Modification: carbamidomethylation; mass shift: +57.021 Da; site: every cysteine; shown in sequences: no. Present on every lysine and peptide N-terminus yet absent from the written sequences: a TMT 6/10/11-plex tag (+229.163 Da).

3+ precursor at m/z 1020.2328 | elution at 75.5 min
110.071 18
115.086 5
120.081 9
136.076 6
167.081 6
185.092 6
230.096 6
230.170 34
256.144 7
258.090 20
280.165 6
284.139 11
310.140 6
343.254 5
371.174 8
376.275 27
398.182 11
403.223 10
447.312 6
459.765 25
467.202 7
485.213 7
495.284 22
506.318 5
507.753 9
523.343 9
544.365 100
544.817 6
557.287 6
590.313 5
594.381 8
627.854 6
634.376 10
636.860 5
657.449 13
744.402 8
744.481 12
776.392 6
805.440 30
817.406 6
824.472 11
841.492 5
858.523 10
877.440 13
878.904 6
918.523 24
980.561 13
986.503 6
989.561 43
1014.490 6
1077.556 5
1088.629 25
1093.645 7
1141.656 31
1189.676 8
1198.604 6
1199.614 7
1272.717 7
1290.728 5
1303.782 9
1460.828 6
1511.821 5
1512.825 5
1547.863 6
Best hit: LYQGNLAVTTLGSPCLPWNSLPAK, 0.99
Calculated monoisotopic mass: 3057.6727 Da; Precursor mass error: +1.3 ppm; Matched intensity: 66%; Cleavages seen: 18 of 23; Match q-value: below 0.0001; Source protein: Prothrombin (F2, P19221); Residues: 222-245
Ions assigned:
y3	544.365
b7	989.561
whole tag	230.170
y8	1141.656
b5	805.440
y1	376.275
b8	1088.629
b6	918.523
int. PC	258.090
y4	657.449
y5	744.481
int. PW	284.139
int. PWN	398.182
y6	858.523
b3	634.376
b9	1189.676
int. PCL	371.174
int. PW-CO	256.144
b10-H2O	1272.717
int. PWNS	485.213
int. SP-H2O	167.081
b12	1460.828
int. SP	185.092
Y immonium	136.076
int. PC-CO	230.096
b13	1547.863
y2	447.312
b2	506.318
y6-NH3	841.492
y11 M+1	1512.825
b10	1290.728
y11	1511.821
b1	343.254

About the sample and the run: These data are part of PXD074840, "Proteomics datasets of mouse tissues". Sample origin: Mus musculus. Conditions of this sample: strain: C57BL/6N; sex: male and female mixed in TMT set. Digestion protease: trypsin. Instrument: Orbitrap Exploris 240 (fragmentation by HCD).